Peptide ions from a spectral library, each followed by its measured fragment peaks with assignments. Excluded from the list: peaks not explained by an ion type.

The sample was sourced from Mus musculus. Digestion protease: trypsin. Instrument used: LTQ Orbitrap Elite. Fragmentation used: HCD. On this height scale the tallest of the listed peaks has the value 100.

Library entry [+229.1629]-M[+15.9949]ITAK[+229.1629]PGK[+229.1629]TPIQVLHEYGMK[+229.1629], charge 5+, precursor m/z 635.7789
<peaks>
101.071 / 9% Imm-Q
110.071 / 100% Imm-H
136.076 / 7% Imm-Y
230.170 / 29% intact tag
239.115 / 10% internal HE-CO
267.109 / 15% internal HE
376.276 / 25% y1
497.256 / 8% y6²⁺
507.316 / 8% y2
544.671 / 11% b9³⁺
563.339 / 6% a3
564.337 / 41% y3
614.725 / 14% b11³⁺
657.406 / 28% b12³⁺
690.435 / 14% b13³⁺
727.400 / 58% y4
728.123 / 6% b14³⁺
856.444 / 35% y5
993.503 / 13% y6
</peaks>
Confidence: 0.98

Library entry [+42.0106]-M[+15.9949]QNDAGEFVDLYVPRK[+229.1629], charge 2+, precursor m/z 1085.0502
<peaks>
101.071 / 52% Imm-Q
190.054 / 80% b1
230.171 / 77% intact tag
254.114 / 34% b2-CH4SO
358.137 / 43% internal QND
376.276 / 39% y1
483.184 / 25% b4-CH4SO
612.404 / 100% y3-NH3
629.432 / 68% y3
711.472 / 21% y4-NH3
891.561 / 21% y5
1004.649 / 67% y6
1119.673 / 33% y7
1218.737 / 28% y8
1365.817 / 32% y9
1551.881 / 41% y11
1622.915 / 26% y12
</peaks>
Confidence: 0.99

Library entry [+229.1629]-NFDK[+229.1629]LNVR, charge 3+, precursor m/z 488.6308
<peaks>
112.087 / 10% Imm-R-NH3
120.081 / 16% Imm-F
158.093 / 14% y1-NH3
175.120 / 64% y1
230.171 / 100% intact tag
257.161 / 9% y2-NH3
274.189 / 10% y2
344.215 / 20% b1
371.206 / 10% y3-NH3
388.233 / 8% y3
429.791 / 20% y5²⁺
482.288 / 46% b4²⁺
491.284 / 15% b2
501.319 / 9% y4
538.831 / 15% b5²⁺
560.841 / 9% y7²⁺
595.852 / 24% b6²⁺
606.311 / 35% b3
</peaks>
Confidence: 0.99

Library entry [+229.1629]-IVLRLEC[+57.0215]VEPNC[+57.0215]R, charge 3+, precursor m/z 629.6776
<peaks>
102.055 / 23% Imm-E
112.087 / 27% Imm-R-NH3
133.043 / 34% Imm-C(cam)
158.093 / 15% y1-NH3
175.119 / 47% y1
212.104 / 15% internal PN
230.171 / 64% intact tag
315.260 / 15% a1
318.123 / 20% y2-NH3
335.151 / 15% y2
343.255 / 32% b1
432.166 / 15% y3-NH3
442.324 / 53% b2
477.324 / 15% b6²⁺
529.220 / 31% y4-NH3
546.246 / 100% y4
555.408 / 23% b3
557.336 / 23% b7²⁺
671.391 / 29% b9²⁺
671.894 / 32% b9²⁺+i
675.288 / 26% y5
694.483 / 43% b4-NH3
774.358 / 20% y6
807.567 / 16% b5-NH3
934.389 / 30% y7
936.611 / 15% b6-NH3
1063.430 / 25% y8
1176.510 / 19% y9
</peaks>
Confidence: 0.99

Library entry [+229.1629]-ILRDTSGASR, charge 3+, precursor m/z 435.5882
<peaks>
112.087 / 50% Imm-R-NH3
158.093 / 46% y1-NH3
175.119 / 100% y1
189.088 / 12% internal TS
230.171 / 99% intact tag
245.125 / 45% y2-NH3
262.151 / 16% y2
315.260 / 29% a1
333.189 / 17% y3
343.255 / 81% b1
364.237 / 21% b4²⁺
390.210 / 69% y4
456.340 / 46% b2
477.243 / 80% y5
481.755 / 20% y9²⁺
486.788 / 28% b7²⁺
522.307 / 13% b8²⁺
578.290 / 48% y6
595.413 / 21% b3-NH3
693.318 / 41% y7
710.442 / 29% b4-NH3
832.392 / 18% y8-NH3
945.476 / 25% y9-NH3
</peaks>
Confidence: 0.99